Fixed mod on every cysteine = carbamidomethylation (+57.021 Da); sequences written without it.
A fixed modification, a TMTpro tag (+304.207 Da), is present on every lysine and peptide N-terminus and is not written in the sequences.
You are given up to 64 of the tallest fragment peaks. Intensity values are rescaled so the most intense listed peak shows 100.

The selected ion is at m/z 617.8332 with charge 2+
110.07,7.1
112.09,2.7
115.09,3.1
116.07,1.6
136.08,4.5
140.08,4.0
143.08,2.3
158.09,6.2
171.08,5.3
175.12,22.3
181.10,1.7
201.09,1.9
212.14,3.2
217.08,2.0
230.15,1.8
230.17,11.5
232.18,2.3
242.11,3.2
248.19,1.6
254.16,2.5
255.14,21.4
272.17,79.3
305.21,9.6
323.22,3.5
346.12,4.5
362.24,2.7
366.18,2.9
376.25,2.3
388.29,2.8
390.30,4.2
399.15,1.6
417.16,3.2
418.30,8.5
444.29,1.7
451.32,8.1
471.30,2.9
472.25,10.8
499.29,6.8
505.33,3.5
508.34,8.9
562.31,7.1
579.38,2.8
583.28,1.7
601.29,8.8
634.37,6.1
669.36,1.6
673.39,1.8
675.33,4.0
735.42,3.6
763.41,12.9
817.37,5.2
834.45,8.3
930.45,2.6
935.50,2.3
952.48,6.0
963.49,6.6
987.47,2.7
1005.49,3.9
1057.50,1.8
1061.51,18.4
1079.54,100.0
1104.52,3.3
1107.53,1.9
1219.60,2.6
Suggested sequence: LSEEAEPR (highly likely)
Formula: C46[13C]7H88N12[15N]2O19; Calculated monoisotopic mass: 1233.6526 Da; Explained intensity: 48%; Cleavages seen: 7 of 7; Precursor neutral mass: 1233.652 Da
Identified fragments: imm R-NH3 (112.09), y1-NH3 (158.09), y1 (175.12), internal EA (201.09), internal SE (217.08), y2-H2O (254.16), y2-NH3 (255.14), y2 (272.17), intact tag (305.21), internal SEE (346.12), a1 (390.30), internal SEEA (417.16), b1 (418.30), y4 (472.25), b2 (505.33), y5-H2O (583.28), y5 (601.29), b3 (634.37), a4 (735.42), b4 (763.41), y7 (817.37), b5 (834.45), a6 (935.50), b6 (963.49)

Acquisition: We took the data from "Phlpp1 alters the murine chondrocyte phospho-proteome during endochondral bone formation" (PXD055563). Species: Mus musculus. Cell lysis in SDS/TEAB, S-trap trypsin digestion, TMTpro labelling, basic pH fractionation into 12 concatenated fractions; part analysed as total proteome, rest Fe-NTA phosphopeptide enriched; nanoLC C18 120 min gradient, Orbitrap Eclipse DDA. Proteins were cut into peptides with trypsin.